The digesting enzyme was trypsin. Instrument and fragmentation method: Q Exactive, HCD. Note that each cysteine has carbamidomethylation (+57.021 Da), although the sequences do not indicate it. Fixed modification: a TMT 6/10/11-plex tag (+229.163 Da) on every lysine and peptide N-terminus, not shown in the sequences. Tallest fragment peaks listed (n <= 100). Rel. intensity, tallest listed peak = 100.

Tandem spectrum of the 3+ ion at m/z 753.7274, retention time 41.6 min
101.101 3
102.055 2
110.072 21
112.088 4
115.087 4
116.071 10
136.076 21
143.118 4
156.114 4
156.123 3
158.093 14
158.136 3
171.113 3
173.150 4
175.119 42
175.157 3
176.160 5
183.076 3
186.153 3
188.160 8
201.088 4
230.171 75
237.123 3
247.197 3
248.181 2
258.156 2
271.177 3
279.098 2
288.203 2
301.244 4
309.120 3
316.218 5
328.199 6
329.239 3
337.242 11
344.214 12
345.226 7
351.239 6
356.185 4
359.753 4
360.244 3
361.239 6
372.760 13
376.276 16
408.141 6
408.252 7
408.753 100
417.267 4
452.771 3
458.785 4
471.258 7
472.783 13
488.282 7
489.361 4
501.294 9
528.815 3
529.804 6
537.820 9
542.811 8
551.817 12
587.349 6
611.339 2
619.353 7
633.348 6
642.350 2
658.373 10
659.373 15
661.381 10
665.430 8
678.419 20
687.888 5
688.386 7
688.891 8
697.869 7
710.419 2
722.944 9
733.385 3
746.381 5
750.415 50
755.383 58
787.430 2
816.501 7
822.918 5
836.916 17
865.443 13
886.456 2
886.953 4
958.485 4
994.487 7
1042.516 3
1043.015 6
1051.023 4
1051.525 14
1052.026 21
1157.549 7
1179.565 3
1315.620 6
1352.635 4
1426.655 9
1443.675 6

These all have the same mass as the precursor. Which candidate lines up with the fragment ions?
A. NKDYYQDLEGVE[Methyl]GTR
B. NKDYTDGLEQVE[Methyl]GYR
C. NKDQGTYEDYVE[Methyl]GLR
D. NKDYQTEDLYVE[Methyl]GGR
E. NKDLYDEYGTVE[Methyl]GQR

Option C.

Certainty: 90%
Ions assigned: imm E 102.055 | imm R-NH3 112.088 | imm Y 136.076 | int(GL-CO) 143.118 | y1-NH3 158.093 | int(GL) 171.113 | y1 175.119 | int(E[Methyl]G-H2O) 183.076 | int(E[Methyl]G) 201.088 | whole tag 230.171 | y2-NH3 271.177 | int(DY) 279.098 | y2 288.203 | a1 316.218 | y3-NH3 328.199 | b1 344.214 | y3 345.226 | b2++ 351.239 | int(YED) 408.141 | b3++ 408.753 | y4-NH3 471.258 | b4++ 472.783 | y4 488.282 | b5++ 501.294 | b6-H2O++ 542.811 | b6++ 551.817 | y5 587.349 | b7++ 633.348 | int(KDQG) 658.373 | b8++ 697.869 | y6-NH3 733.385 | b9-H2O++ 746.381 | y6 750.415 | b9++ 755.383 | b3 816.501 | b10++ 836.916 | y7 865.443 | b11++ 886.456 | b11++ isotope 886.953 | y14++ 958.485 | y8 994.487 | y9 1157.549 | y11 1315.620 | y12-NH3 1426.655 | y12 1443.675